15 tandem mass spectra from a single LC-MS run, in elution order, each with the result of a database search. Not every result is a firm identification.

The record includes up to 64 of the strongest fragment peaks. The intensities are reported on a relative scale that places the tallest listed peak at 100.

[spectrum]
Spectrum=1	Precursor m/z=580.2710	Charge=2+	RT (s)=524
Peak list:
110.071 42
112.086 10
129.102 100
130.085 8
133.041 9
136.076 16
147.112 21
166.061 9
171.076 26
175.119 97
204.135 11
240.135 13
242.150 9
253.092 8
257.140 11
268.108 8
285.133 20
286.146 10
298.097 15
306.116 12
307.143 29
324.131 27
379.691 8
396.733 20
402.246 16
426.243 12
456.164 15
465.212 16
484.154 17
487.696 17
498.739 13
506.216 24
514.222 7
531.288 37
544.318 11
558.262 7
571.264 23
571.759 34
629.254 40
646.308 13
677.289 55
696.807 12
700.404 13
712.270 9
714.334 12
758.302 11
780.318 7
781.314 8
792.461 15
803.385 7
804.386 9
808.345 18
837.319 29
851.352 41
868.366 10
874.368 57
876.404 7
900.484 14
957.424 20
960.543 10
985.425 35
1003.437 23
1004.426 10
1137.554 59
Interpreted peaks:
175.119 y1 +R
402.246 y3 +VQ
531.288 y4 +E
646.308 y5 +D
868.366 y7 +AE(+21.98)
498.739 y8(2+) +K
514.222 b4
629.254 b5 +D
758.302 b6 +E
985.425 b8 +VQ
286.146 y2-NH3
257.140 y4-H2O(2+)
780.318 y6-NH3
851.352 y7-NH3
957.424 a8
571.264 parent-H2O(2+)
571.759 parent-NH3(2+)
112.086 imm R-NH3
136.076 imm Y
Proposed sequence: YKAEDEVQR and a sodium ion in place of a proton (+21.982 Da), position not fixed by the fragments
Estimated probability: 90%

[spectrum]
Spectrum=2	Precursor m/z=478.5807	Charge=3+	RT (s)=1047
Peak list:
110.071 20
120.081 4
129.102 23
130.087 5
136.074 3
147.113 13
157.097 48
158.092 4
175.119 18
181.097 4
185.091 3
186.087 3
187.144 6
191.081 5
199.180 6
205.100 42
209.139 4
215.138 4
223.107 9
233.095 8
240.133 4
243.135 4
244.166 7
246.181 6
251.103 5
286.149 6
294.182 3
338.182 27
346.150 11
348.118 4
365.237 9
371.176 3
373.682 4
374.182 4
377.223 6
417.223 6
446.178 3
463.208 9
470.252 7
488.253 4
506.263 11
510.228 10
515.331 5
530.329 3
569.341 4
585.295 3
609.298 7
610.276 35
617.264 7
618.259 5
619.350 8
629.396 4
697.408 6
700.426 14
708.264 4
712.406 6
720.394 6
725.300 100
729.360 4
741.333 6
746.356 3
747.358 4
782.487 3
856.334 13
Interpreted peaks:
147.113 y1 +K
246.181 y2 +V
377.223 y3 +M
506.263 y4 +E
619.350 y5 +I
720.394 y6 +T
585.295 b6
129.102 y1-H2O
130.087 y1-NH3
488.253 y4-H2O
Proposed sequence: VKN(+0.98)GGQETIEMVK
Estimated probability: 80%

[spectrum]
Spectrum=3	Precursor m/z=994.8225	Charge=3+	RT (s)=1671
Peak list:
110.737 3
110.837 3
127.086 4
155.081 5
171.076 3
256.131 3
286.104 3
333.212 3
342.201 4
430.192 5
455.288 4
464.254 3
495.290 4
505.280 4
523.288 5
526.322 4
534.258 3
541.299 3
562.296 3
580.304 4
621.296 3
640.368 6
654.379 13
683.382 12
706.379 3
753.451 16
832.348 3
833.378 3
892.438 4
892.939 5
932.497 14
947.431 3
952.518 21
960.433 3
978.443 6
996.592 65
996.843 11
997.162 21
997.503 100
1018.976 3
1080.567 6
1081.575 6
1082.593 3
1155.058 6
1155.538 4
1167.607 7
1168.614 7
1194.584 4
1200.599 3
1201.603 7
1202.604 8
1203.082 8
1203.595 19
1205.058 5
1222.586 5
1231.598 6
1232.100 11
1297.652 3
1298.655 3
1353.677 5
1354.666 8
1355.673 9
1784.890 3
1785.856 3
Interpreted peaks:
683.382 y7
342.201 y7(2+)
952.518 y10 +P(+15.99)GV
1080.567 y12 +GA
1167.607 y13 +S
1353.677 y15 +GE
155.081 b2 +GP
256.131 b3 +T
523.288 b6 +GPI
580.304 b7 +G
1355.673 y30-NH3(2+)
505.280 b6-H2O
562.296 b7-H2O
127.086 a2
495.290 a6
1081.575 y12 isotope
1168.614 y13 isotope
Proposed sequence: GPTGPIGP(+15.99)P(+15.99)GPAGQP(+15.99)GDKGESGAP(+15.99)GVP(+15.99)GIAGPR
Estimated probability: 15%
Other possibilities: GPTGPIGPP(+15.99)GP(+15.99)AGQP(+15.99)GDKGESGAP(+15.99)GVP(+15.99)GIAGPR, 15%

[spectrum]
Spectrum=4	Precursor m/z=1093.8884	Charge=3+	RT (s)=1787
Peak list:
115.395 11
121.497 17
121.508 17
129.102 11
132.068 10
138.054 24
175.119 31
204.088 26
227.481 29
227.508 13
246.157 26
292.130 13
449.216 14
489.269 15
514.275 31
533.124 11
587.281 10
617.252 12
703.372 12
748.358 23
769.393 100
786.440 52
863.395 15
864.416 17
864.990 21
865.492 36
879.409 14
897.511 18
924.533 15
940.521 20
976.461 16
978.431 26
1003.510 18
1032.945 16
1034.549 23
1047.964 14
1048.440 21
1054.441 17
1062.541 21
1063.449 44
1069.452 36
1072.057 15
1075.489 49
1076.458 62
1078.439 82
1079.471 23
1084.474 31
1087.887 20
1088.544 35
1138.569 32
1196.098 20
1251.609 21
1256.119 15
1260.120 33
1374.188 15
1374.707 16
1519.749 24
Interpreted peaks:
175.119 y1 +R
514.275 y5
769.393 y8 +PSA
1034.549 y10 +HK
703.372 y14(2+)
1138.569 y23(2+)
1196.098 y24(2+) +D
1260.120 y25(2+) +Q
1003.510 b8
1251.609 y25-NH3(2+)
1374.188 b26-H2O(2+)
1374.707 b26-NH3(2+)
1087.887 parent-NH3(3+)
Proposed sequence: KIYQNIQDGSLDLNAAESGVQHKPSAPQGGR picked at isotope +1
Estimated probability: 80%
Other possibilities: KIYQN(+0.98)IQDGSLDLNAAESGVQHKPSAPQGGR, 5%

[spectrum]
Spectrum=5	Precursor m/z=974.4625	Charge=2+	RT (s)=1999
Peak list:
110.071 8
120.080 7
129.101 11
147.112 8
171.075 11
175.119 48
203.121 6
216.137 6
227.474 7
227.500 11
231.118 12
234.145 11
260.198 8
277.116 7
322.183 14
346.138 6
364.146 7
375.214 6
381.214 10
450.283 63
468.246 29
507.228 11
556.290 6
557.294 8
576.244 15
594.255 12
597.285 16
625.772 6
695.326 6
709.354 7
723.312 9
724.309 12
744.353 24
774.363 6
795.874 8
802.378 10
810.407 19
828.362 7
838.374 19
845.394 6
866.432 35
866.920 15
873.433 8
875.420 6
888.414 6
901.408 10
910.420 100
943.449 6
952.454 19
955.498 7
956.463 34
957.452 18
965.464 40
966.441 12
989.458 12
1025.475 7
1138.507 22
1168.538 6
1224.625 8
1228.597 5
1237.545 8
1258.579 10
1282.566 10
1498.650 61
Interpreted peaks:
147.112 y1 +K
450.283 y3 +FR
709.354 y6 +SGD
810.407 y7 +T
1224.625 y11
724.309 b6
1138.507 b10
1498.650 b14
901.408 b16(2+) +FR
129.101 y1-H2O
965.464 parent-H2O(2+)
120.080 imm F
Proposed sequence: TDLEKDIVSDTSGDFRK plus a sodium ion in place of a proton (+21.982 Da), site not determined
Estimated probability: 35%

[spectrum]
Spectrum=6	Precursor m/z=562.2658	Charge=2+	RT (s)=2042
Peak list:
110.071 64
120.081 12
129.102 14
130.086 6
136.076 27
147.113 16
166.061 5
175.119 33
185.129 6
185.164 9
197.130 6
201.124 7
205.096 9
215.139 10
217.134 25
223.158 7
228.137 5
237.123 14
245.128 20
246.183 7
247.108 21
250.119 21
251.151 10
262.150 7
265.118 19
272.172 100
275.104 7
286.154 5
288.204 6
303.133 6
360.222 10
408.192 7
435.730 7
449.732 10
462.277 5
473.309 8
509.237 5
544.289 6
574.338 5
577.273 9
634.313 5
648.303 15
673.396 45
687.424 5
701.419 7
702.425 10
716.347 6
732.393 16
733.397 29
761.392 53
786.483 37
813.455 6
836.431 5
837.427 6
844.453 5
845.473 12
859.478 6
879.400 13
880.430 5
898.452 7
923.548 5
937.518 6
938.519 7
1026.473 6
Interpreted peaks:
175.119 y1 +R
272.172 y2 +P
716.347 y6
879.400 y7 +Y
1026.473 y8 +F
245.128 b2 +PF
408.192 b3 +Y
509.237 b4 +T
217.134 a2
120.081 imm F
136.076 imm Y
Proposed sequence: PFYTMPDPR
Estimated probability: 99%

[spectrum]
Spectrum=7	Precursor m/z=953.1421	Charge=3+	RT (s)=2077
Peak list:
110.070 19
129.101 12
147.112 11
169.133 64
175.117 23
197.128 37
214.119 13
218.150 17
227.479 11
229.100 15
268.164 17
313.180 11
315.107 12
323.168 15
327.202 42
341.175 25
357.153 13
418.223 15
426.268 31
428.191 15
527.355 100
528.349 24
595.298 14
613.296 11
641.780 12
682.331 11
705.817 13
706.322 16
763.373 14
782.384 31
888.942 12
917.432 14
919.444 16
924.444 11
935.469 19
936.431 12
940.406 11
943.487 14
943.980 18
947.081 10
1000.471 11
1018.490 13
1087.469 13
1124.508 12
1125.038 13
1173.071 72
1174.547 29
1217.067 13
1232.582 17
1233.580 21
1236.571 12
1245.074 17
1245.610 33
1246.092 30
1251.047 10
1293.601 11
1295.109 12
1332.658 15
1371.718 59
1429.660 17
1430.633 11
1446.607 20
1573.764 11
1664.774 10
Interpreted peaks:
147.112 y1 +K
218.150 y2 +A
418.223 y4 +AE
1429.660 y13
1018.490 y19(2+)
1124.508 y21(2+) +PD
1173.071 y22(2+) +P
1245.074 y24(2+) +GS
268.164 b3 +GLP
782.384 b16(2+)
129.101 y1-H2O
1174.547 y11-NH3
706.322 y13-H2O(2+)
1236.571 y24-NH3(2+)
1246.092 b25-H2O(2+)
110.070 imm H
Proposed sequence: GLPVGSPPDSVVSPHHTSEDSELIAEAK picked at isotope +2
Estimated probability: 90%

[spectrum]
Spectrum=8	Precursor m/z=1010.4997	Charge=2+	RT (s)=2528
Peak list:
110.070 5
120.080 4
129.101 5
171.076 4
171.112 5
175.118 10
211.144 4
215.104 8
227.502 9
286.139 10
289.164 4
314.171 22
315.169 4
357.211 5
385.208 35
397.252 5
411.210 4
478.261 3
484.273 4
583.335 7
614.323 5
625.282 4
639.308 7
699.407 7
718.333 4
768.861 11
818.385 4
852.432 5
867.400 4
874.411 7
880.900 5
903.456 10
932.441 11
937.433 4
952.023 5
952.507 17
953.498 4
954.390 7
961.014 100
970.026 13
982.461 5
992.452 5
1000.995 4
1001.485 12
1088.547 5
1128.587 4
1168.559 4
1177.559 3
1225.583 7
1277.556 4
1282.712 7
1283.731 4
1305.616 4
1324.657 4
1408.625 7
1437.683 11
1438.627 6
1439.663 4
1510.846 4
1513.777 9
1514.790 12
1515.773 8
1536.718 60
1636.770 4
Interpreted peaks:
397.252 y3 +HLK
583.335 y4 +W
852.432 y7 +GPD
1088.547 y9 +VH
1324.657 y11 +VD(+21.98)
1439.663 y12 +D
1536.718 y13 +P
768.861 y13(2+)
818.385 y14(2+) +V
903.456 y16(2+) +VA
215.104 b2 +VD
314.171 b3 +V
385.208 b4 +A
484.273 b5 +V
932.441 b9
1168.559 b11 +VH
1225.583 b12 +G
1437.683 b14 +PD
880.900 b16(2+) +WH
937.433 b17(2+) +L
129.101 y1-H2O
357.211 a4
1001.485 parent-H2O(2+)
171.112 int VA
286.139 int DVA
110.070 imm H
Proposed sequence: VDVAVPDVDVHGPDWHLK with a sodium ion in place of a proton (+21.982 Da); the site is not settled
Estimated probability: 90%

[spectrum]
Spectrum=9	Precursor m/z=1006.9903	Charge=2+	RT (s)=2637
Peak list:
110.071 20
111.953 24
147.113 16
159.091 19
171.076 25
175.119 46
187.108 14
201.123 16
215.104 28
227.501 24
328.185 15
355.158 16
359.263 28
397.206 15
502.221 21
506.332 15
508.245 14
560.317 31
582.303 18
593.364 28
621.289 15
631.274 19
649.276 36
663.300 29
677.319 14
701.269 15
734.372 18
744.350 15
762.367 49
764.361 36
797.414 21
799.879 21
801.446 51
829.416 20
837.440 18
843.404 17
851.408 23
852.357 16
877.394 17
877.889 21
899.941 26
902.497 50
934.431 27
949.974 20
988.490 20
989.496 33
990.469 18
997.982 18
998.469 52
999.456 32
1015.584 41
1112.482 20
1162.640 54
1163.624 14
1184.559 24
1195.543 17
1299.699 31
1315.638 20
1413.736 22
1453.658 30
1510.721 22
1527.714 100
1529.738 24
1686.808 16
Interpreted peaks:
147.113 y1 +K
560.317 y4 +WNL
829.416 y7 +GPD
1315.638 y11
1527.714 y13 +PD
764.361 y13(2+)
799.879 y14(2+) +A
843.404 y15(2+) +S
899.941 y16(2+) +L
215.104 b2 +VD
328.185 b3 +L
797.414 b8
1184.559 b11 +E(+21.98)VH
621.289 b12(2+) +G
1453.658 b14 +PD
877.394 b16(2+) +WN
397.206 b4-H2O
187.108 a2
997.982 parent-H2O(2+)
998.469 parent-NH3(2+)
110.071 imm H
159.091 imm W
877.889 b16(2+) isotope
Proposed sequence: VDLSAPDVEVHGPDWNLK, carrying a sodium ion in place of a proton (+21.982 Da) at an undetermined site
Estimated probability: 90%

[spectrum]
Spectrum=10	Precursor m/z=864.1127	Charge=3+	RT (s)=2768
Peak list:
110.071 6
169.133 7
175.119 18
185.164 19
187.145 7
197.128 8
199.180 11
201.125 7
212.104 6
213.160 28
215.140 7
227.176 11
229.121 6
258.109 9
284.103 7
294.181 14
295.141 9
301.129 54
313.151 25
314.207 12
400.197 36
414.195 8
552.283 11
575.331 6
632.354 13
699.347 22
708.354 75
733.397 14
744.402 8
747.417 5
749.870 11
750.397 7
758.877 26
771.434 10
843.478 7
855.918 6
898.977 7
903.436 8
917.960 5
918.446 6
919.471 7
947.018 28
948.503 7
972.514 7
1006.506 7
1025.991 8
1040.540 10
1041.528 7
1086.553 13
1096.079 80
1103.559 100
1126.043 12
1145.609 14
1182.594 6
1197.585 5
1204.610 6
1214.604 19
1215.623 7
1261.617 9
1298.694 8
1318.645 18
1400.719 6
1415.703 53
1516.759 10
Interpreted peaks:
175.119 y1 +R
747.417 y6
918.446 y16(2+)
1025.991 y18(2+) +SQ
1126.043 y20(2+) +SL
1182.594 y21(2+) +I
227.176 b2 +LL
699.347 b13-NH3(2+)
749.870 b14-NH3(2+)
1086.553 b20-NH3(2+)
199.180 a2
Proposed sequence: LLISLSQGN(+0.98)RDESTNVDMTLVQR
Estimated probability: 20%
Other possibilities: LLISLSQGNRDESTN(+0.98)VDMTLVQR, 20%

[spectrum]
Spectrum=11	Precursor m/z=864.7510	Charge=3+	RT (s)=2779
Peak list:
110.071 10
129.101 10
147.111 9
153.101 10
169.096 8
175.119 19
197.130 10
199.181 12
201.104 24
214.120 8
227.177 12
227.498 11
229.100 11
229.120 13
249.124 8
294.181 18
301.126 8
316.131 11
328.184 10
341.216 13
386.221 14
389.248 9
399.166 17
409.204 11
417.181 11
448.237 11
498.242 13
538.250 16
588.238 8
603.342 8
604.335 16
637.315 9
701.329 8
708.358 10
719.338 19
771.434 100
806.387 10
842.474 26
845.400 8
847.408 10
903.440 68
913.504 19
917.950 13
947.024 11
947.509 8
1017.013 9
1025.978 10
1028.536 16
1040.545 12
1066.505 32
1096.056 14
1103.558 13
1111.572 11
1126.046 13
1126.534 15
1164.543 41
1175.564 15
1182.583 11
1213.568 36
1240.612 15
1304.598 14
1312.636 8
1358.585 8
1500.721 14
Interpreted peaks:
175.119 y1 +R
389.248 y3 +LT
603.342 y5 +VD
771.434 y7 +PA
386.221 y7(2+)
842.474 y8 +A
913.504 y9 +A
1028.536 y10 +D
1175.564 y11 +M(+15.99)
1304.598 y12 +E
719.338 b6
847.408 b8 +AG
1111.572 y11-CH4SO
1240.612 y12-CH4SO
1500.721 y14-NH3
588.238 b5-H2O
701.329 b6-H2O
249.124 a2
328.184 int VDL
Proposed sequence: EFSNQLAGQVNVEM(+15.99)DAAPAVDLTR picked at isotope +1
Estimated probability: 80%
Other possibilities: EFSNQLAGQVN(+0.98)VEM(+15.99)DAAPAVDLTR, 5%

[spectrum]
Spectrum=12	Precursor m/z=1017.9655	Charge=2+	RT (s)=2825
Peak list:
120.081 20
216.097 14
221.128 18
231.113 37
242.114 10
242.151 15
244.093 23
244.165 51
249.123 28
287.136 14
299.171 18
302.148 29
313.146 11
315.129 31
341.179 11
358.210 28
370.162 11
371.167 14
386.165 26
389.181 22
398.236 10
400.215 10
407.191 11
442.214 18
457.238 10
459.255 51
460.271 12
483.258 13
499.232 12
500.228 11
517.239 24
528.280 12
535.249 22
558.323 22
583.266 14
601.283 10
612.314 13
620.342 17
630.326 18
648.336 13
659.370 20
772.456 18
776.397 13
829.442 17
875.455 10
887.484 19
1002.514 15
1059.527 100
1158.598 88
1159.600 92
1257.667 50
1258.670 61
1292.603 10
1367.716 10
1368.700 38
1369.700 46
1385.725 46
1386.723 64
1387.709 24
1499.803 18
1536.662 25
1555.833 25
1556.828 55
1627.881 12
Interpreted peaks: none made
Proposed sequence: no peptide assigned

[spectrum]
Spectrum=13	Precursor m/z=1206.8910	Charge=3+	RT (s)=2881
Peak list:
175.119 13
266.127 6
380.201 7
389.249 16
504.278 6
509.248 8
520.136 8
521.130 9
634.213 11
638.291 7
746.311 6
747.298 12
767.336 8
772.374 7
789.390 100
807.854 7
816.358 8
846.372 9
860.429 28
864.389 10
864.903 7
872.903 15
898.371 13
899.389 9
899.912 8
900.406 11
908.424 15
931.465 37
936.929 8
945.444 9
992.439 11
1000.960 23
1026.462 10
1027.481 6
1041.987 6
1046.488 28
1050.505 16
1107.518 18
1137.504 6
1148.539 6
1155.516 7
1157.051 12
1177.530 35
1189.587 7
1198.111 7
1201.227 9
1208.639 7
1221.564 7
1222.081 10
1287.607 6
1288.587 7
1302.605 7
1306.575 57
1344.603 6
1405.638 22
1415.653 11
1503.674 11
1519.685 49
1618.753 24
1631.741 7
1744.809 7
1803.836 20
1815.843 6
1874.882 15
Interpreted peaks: none made
Proposed sequence: unknown

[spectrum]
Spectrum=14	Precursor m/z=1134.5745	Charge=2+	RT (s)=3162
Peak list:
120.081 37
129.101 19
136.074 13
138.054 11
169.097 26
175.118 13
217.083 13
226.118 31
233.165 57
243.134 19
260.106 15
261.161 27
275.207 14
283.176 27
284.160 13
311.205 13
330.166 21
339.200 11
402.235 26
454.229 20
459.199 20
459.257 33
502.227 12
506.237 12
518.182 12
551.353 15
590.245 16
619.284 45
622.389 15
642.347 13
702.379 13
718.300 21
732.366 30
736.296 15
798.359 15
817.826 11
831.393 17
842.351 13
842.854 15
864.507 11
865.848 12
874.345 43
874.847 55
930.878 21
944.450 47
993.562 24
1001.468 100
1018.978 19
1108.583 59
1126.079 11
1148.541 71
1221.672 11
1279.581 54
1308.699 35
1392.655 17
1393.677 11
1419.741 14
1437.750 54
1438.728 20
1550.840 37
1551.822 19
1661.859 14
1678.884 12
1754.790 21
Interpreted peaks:
275.207 y2 +KK
551.353 y4 +YL
622.389 y5 +A
864.507 y7 +EL
993.562 y8 +E
1108.583 y9 +N(+0.98)
1221.672 y10 +L
1308.699 y11 +S
1437.750 y12 +E
1550.840 y13 +I
1678.884 y14 +Q
217.083 b2 +TD
330.166 b3 +L
590.245 b5 +EM
718.300 b6 +Q
831.393 b7 +I
129.101 y1-H2O
1419.741 y12-H2O
1661.859 y14-NH3
136.074 imm Y
Proposed sequence: TDLEMQIESLN(+0.98)EELAYLKK
Estimated probability: 99%

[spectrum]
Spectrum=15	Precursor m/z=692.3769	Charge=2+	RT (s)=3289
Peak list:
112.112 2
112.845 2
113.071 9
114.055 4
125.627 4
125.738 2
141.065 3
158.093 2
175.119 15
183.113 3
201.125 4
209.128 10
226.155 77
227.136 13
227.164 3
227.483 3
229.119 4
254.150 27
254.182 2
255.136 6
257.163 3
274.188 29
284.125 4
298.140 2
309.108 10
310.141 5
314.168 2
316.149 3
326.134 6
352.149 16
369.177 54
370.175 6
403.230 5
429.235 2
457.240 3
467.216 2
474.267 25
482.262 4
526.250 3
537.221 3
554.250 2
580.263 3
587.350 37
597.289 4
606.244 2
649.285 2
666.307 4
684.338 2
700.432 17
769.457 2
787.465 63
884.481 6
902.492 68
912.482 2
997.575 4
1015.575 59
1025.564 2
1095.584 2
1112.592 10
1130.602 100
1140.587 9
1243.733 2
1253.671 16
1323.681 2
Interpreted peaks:
175.119 y1 +R
274.188 y2 +V
403.230 y3 +E
474.267 y4 +A
587.350 y5 +I
700.432 y6 +I
787.465 y7 +S
902.492 y8 +D
1015.575 y9 +L
1130.602 y10 +D
141.065 b1 +(+26.02)-N
254.150 b2 +L
369.177 b3 +D
482.262 b4 +L
597.289 b5 +D
158.093 y1-NH3
257.163 y2-NH3
457.240 y4-NH3
769.457 y7-H2O
884.481 y8-H2O
997.575 y9-H2O
1112.592 y10-H2O
352.149 b3-NH3
580.263 b5-NH3
666.307 b6-H2O
113.071 a1
226.155 a2
183.113 int SI-H2O
201.125 int SI
229.119 int LD
298.140 int LDS-H2O
316.149 int LDS
429.235 int LDSI
Proposed sequence: (+26.02)-NLDLDSIIAEVR
Estimated probability: 85%

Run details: Sample species: Bos taurus. The sample: strain: Holstein; material: rumen epithelium. Digestion of the proteins employed trypsin. The spectra come from Q Exactive HF, and fragmentation was by HCD.